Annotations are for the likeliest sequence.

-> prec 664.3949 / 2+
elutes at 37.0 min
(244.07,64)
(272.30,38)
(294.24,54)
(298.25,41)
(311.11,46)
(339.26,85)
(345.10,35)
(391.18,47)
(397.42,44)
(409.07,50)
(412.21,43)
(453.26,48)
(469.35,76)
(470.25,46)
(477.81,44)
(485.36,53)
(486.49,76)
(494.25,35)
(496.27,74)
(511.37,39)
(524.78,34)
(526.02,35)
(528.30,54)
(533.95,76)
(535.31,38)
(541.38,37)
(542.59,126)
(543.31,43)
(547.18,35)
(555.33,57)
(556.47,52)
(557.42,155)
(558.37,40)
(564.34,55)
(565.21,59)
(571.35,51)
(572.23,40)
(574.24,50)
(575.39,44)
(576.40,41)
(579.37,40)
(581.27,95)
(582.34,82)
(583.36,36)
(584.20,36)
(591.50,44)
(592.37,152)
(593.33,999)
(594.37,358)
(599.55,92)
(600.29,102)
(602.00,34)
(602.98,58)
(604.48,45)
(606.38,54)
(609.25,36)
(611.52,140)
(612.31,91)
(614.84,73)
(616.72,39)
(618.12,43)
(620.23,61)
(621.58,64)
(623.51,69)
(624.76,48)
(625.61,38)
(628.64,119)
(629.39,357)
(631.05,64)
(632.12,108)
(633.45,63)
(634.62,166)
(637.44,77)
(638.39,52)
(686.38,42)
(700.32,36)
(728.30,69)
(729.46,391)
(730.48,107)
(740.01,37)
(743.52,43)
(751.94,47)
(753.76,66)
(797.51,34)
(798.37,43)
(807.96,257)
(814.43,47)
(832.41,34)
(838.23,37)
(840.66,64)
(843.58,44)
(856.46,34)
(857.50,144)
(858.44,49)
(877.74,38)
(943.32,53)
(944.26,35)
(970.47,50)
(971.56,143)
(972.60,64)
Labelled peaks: {"298.25": "y_2", "496.27": "y_4", "593.33": "y_5", "729.46": "y_6", "857.50": "y_7", "971.56": "y_8", "600.29": "y_10++", "244.07": "b_2", "832.41": "b_7", "339.26": "b_3-H2O", "453.26": "b_4-H2O", "581.27": "b_5-H2O", "814.43": "b_7-H2O", "594.37": "y_5 iso1", "730.48": "y_6 iso1", "858.44": "y_7 iso1", "972.60": "y_8 iso1"}
Sequence: ENINQK(+8)PVVLR(+10)
Confidence: firm
Calculated mass: 1326.7739 Da; Precursor error: +1.1 ppm; Matched intensity: 35%; Bond coverage: 8 of 10; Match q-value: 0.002; Protein match: DnaJ homolog subfamily C member 13 (DNAJC13, O75165); Residues the ladder does not order: L10-R11

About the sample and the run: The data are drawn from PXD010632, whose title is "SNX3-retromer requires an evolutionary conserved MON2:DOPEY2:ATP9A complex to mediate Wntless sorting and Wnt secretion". Material from Homo sapiens was analysed. Enzymatic digestion was performed using trypsin. The peptide ions were fragmented by CID; the mass spectrometer was LTQ Orbitrap Velos. Low-resolution MS/MS; allow 0.5 m/z on fragment masses.